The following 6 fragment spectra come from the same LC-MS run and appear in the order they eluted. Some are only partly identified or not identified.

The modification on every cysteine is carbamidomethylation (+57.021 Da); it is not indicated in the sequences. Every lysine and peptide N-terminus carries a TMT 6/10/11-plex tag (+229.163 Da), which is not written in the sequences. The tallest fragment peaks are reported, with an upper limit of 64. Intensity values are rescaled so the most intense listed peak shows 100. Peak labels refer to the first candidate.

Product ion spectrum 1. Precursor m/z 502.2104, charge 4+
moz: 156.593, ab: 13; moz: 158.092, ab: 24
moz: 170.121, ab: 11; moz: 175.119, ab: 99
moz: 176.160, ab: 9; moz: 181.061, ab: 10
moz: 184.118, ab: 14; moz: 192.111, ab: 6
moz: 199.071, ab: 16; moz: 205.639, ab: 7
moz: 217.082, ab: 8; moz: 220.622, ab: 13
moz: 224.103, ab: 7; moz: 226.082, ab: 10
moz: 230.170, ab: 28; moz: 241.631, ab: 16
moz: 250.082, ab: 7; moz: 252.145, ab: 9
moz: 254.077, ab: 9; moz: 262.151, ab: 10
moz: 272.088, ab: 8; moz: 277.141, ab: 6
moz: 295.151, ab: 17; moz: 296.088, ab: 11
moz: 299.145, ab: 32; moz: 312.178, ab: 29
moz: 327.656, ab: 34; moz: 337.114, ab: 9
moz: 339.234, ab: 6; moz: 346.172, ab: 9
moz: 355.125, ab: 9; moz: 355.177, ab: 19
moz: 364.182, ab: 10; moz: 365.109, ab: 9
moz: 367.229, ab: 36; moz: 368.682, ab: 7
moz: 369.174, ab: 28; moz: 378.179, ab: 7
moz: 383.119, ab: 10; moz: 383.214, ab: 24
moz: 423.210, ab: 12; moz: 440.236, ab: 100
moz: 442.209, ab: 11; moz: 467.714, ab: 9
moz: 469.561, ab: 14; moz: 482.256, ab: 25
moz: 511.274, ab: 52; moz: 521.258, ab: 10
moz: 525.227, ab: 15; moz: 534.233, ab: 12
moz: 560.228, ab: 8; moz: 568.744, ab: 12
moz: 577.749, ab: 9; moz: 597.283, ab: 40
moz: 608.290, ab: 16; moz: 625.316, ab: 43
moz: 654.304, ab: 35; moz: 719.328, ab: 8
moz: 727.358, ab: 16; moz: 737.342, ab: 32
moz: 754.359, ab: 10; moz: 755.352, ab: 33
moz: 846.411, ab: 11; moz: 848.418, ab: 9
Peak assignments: 175.119 y1 +R; 312.178 y2 +H; 156.593 y2++; 383.214 y3 +A; 192.111 y3++; 440.236 y4 +G; 220.622 y4++; 511.274 y5 +A; 625.316 y6 +N; 754.359 y7 +E; 367.229 b1 +H; 184.118 b1++; 482.256 b2 +D; 241.631 b2++; 597.283 b3 +D; 299.145 b3++; 654.304 b4 +G; 327.656 b4++; 755.352 b5 +T; 378.179 b5++; 442.209 b6++ +Q; 158.092 y1-NH3; 295.151 y2-NH3; 423.210 y4-NH3; 608.290 y6-NH3; 368.682 y7-H2O++; 737.342 b5-H2O; 369.174 b5-H2O++; 534.233 b8-H3PO4++; 577.749 b9-H3PO4++; 339.234 a1; 727.358 a5; 199.071 internal-SE-H2O; 217.082 internal-SE; 230.170 tag ion
Ranking:
  HDDGTQS(ph)DSENAGAHR (prob. 75%)
  HDDGTQSDS(ph)ENAGAHR (prob. 25%)
The fragments leave the site open.
Observed mass: 2004.812 Da

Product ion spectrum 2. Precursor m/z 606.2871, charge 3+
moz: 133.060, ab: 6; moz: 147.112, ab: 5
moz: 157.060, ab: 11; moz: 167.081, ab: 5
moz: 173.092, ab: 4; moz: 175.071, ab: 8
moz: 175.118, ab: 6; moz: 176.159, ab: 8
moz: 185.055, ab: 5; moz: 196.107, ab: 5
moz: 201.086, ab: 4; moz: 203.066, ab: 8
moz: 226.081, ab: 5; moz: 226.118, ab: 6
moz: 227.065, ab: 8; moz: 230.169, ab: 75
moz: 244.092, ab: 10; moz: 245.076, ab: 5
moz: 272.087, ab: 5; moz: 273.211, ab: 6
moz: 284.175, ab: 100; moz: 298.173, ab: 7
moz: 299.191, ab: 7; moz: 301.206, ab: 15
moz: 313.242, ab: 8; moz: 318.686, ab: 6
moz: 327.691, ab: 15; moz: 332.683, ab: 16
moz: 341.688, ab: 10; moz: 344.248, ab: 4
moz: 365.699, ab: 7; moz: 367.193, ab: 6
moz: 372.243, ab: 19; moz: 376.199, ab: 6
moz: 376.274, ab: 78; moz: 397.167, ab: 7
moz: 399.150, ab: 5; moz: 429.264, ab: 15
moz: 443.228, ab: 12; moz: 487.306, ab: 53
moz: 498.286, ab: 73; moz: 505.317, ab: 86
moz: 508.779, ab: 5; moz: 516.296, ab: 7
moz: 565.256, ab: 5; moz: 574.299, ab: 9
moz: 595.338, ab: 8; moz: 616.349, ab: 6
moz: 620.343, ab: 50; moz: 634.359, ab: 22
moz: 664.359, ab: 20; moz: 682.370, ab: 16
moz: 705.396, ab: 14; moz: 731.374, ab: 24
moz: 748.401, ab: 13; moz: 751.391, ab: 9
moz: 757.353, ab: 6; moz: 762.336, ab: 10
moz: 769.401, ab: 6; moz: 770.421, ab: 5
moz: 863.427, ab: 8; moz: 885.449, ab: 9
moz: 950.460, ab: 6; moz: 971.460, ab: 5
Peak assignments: 376.274 y1 +K; 505.317 y2 +E; 620.343 y3 +D; 748.401 y4 +Q; 863.427 y5 +D; 950.460 y6 +S; 301.206 b1 +A; 372.243 b2 +A; 429.264 b3 +G; 487.306 y2-H2O; 731.374 y4-NH3; 365.699 y4-H2O++; 498.286 b4-H3PO4; 595.338 b5-H3PO4; 682.370 b6-H3PO4; 762.336 b6-H2O; 769.401 b7-H3PO4; 971.460 b9-H3PO4; 273.211 a1; 344.248 a2; 157.060 internal-SS-H2O; 175.071 internal-SS; 185.055 internal-SD-H2O; 203.066 internal-SD; 227.065 internal-DE-H2O; 244.092 internal-DQ; 245.076 internal-DE; 230.169 tag ion
Ranking:
  AAGS(ph)PSSSDQDEK (prob. 95%)
Modified residues: phosphorylation on S4
Monoisotopic mass: 1815.8293 Da
Explained intensity: 62%
Backbone bonds with an ion: 9 of 12
Observed mass: 1815.839 Da

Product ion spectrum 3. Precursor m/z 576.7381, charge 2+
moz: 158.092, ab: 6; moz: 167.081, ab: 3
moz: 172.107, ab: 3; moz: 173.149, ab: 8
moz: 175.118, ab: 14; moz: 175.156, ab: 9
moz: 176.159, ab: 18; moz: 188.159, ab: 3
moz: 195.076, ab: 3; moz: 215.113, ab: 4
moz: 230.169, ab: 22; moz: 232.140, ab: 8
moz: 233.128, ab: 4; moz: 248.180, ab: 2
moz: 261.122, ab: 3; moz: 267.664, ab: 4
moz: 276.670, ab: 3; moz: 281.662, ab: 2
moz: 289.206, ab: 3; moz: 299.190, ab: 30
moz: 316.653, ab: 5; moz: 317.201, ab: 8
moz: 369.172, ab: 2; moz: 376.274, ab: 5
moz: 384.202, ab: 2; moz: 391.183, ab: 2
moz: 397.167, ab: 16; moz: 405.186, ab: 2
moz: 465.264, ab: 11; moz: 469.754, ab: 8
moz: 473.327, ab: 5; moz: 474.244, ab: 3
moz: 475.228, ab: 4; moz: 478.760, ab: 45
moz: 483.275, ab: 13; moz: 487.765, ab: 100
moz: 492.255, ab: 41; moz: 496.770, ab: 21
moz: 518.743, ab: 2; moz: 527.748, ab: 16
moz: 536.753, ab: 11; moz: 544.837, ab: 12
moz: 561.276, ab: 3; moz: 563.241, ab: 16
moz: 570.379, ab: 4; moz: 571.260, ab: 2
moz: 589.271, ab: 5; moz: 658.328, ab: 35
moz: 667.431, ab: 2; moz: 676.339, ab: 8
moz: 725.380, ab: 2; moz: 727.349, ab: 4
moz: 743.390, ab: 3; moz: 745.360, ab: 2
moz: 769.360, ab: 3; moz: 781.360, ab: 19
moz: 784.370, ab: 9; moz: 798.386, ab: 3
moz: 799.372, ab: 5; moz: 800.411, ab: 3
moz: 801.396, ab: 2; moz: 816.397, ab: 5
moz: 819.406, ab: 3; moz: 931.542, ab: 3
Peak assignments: 175.118 y1 +R; 232.140 y2 +G; 492.255 y4 +PY; 397.167 b1 +S(ph); 158.092 y1-NH3; 215.113 y2-NH3; 474.244 y4-H2O; 475.228 y4-NH3; 561.276 y5-H3PO4; 658.328 y6-H3PO4; 563.241 b3-H3PO4; 369.172 a1; 527.748 precursor-H3PO4++; 230.169 tag ion
Ranking:
  S(ph)PS(ph)PYGR (prob. 99%)
Modified residues: phosphorylation on S1 and phosphorylation on S3
Monoisotopic mass: 1151.4616 Da
Explained intensity: 31%
Backbone bonds with an ion: 4 of 6
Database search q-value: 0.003
Observed mass: 1151.462 Da

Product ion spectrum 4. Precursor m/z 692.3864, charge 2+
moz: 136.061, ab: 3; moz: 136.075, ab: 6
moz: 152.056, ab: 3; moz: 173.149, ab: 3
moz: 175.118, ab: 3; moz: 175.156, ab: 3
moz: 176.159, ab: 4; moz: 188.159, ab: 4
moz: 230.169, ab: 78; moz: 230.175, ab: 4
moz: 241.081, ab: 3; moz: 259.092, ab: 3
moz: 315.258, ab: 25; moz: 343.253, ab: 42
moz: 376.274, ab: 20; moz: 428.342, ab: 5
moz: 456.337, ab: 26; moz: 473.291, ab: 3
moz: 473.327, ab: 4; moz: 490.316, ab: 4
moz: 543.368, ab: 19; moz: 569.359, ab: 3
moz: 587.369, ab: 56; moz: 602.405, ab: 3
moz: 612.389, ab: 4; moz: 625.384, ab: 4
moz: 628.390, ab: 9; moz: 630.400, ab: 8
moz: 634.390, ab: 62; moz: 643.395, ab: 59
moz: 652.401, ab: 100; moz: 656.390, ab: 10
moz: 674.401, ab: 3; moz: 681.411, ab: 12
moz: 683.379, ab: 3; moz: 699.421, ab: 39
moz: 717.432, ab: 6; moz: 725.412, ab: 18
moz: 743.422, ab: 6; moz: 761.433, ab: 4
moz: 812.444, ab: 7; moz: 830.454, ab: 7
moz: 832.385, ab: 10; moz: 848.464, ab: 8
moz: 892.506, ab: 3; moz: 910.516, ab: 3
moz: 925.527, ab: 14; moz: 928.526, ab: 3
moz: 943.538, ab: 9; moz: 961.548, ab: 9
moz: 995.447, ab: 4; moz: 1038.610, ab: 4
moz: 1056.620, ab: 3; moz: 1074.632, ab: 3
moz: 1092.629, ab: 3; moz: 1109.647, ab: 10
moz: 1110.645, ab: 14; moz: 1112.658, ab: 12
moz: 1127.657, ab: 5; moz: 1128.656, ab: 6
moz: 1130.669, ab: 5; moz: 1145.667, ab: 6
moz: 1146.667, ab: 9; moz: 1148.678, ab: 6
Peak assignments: 376.274 y1 +K; 490.316 y2 +N; 587.369 y3 +P; 343.253 b1 +I; 456.337 b2 +I; 543.368 b3 +S; 630.400 b4 +S; 473.291 y2-NH3; 569.359 y3-H2O; 656.390 y4-H3PO4; 743.422 y5-H3PO4; 830.454 y6-H3PO4; 943.538 y7-H3PO4; 612.389 b4-H2O; 699.421 b5-H3PO4; 910.516 b7-H3PO4; 315.258 a1; 428.342 a2; 602.405 a4; 643.395 precursor-H3PO4++; 683.379 precursor-H2O++; 230.169 tag ion
Ranking:
  IISSS(ph)PNK (prob. 90%)
  IISS(ph)SPNK (prob. 5%)
The fragments leave the site open.
Modified residues: phosphorylation on S5
Monoisotopic mass: 1382.7576 Da
Explained intensity: 52%
Backbone bonds with an ion: 7 of 7
Observed mass: 1382.758 Da

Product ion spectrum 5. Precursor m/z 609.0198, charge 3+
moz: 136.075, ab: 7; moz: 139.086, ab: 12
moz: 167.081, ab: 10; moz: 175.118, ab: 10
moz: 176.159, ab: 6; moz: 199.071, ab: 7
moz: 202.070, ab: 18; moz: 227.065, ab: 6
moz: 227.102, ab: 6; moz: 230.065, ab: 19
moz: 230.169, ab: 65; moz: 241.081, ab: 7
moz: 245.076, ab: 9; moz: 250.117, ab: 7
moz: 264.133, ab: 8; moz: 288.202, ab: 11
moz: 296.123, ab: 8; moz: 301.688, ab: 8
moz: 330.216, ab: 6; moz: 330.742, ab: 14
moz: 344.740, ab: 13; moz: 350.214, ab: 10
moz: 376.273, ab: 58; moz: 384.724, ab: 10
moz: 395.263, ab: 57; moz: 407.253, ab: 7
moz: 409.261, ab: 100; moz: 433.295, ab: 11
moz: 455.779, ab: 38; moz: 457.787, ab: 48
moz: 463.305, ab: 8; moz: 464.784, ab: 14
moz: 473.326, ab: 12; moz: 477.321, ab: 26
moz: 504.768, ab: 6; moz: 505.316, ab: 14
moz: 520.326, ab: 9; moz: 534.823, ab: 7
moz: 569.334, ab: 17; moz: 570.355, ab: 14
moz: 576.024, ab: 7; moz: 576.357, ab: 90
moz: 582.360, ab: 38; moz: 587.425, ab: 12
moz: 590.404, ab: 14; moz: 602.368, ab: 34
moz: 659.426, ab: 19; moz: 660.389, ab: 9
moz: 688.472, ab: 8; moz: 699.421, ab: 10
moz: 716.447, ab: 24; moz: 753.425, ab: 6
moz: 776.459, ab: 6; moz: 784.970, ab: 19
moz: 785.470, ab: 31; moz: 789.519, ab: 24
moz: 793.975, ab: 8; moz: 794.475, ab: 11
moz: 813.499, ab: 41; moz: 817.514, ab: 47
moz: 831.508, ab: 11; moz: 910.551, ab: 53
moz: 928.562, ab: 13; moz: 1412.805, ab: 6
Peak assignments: 376.273 y1 +K; 477.321 y2 +T; 590.404 y3 +I; 504.768 y7++; 587.425 b1 +K; 688.472 b2 +T; 344.740 b2++; 817.514 b3 +E; 409.261 b3++; 457.787 b4++ +P; 534.823 b6++ +PG; 659.426 y4-H3PO4; 330.216 y4-H3PO4++; 716.447 y5-H3PO4; 813.499 y6-H3PO4; 407.253 y6-H3PO4++; 910.551 y7-H3PO4; 455.779 y7-H3PO4++; 569.334 b7-H3PO4++; 789.519 a3; 576.357 precursor-H3PO4+++; 227.102 internal-EP; 230.169 tag ion
Ranking:
  KTEPPGS(ph)ITK (prob. 99%)
Modified residues: phosphorylation on S7
Monoisotopic mass: 1824.0367 Da
Explained intensity: 58%
Backbone bonds with an ion: 8 of 9
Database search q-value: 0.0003
Observed mass: 1824.038 Da

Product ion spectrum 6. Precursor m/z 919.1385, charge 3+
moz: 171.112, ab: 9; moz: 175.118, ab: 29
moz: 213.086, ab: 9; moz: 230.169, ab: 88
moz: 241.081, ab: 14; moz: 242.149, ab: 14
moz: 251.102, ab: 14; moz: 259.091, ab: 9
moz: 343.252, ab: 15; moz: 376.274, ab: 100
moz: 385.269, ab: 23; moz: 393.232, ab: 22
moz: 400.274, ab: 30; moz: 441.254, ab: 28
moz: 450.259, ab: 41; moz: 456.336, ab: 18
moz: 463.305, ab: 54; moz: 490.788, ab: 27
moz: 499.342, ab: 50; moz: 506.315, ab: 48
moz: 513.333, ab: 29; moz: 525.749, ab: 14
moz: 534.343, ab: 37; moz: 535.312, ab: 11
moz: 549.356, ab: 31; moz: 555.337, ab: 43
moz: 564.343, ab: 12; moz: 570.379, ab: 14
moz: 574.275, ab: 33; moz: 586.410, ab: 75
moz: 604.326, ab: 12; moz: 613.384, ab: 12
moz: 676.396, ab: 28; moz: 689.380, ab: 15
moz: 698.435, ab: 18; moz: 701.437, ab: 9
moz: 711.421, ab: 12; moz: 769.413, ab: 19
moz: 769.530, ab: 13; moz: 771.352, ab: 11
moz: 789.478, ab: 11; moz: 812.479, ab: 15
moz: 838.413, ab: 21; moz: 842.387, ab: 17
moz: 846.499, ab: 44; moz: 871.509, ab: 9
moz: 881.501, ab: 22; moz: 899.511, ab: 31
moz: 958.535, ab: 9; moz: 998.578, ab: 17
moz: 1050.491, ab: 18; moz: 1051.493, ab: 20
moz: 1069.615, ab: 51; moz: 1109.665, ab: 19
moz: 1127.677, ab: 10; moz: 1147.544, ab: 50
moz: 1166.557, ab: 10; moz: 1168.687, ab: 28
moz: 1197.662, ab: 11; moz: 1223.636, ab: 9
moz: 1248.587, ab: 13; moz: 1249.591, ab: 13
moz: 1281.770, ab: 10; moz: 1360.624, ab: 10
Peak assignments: 175.118 y1 +R; 343.252 b1 +I; 456.336 b2 +I; 570.379 b3 +N; 698.435 b4 +Q; 812.479 b5 +N; 899.511 b6 +S; 998.578 b7 +V; 1069.615 b8 +A; 1168.687 b9 +V; 1281.770 b10 +L; 838.413 y7-H3PO4; 1050.491 y9-H3PO4; 525.749 y9-H3PO4++; 1147.544 y10-H3PO4; 574.275 y10-H3PO4++; 1248.587 y11-H3PO4; 881.501 b6-H2O; 230.169 tag ion; 1051.493 y9-H3PO4 isotope; 1249.591 y11-H3PO4 isotope
Ranking:
  IINQNSVAVLQTPPDIQS(ph)EHSR (prob. 55%)
  IINQNSVAVLQTPPDIQSEHS(ph)R (prob. 40%)
The fragments leave the site open.
Observed mass: 2754.394 Da

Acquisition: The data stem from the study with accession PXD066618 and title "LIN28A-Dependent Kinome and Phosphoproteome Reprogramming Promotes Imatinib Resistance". The sample under study is from Homo sapiens. The study compares the proteome and phosphoproteome of the K562 chronic myeloid leukemia cell line with an imatinib-resistant derivative (ImR), cultured with or without imatinib, to find mediators of tyrosine kinase inhibitor resistance. Further TMT plexes compare ImR cells with LIN28A shRNA knockdown against scrambled control, and K562 cells overexpressing LIN28A against empty vector. Each run is a high-pH fraction of one multiplexed TMT-11plex pool, so conditions are mixed within each run. SP3 cleanup, LysC/trypsin digestion, TMT-11plex labelling with pervanadate-treated pTyr booster channel; SH2-superbinder pTyr enrichment then Ti4+-IMAC pSer/pThr enrichment; high-pH reversed-phase fractionation; nanoLC C18 on a Q Exactive Plus in DDA mode. Sample conditions: material: cells; medium: IMDM with GlutaMAX and 10% fetal bovine serum; extract: pSer/pThr phosphopeptides (Ti4+-IMAC). The proteins were cleaved with trypsin. Which instrument and fragmentation? Q Exactive Plus and HCD.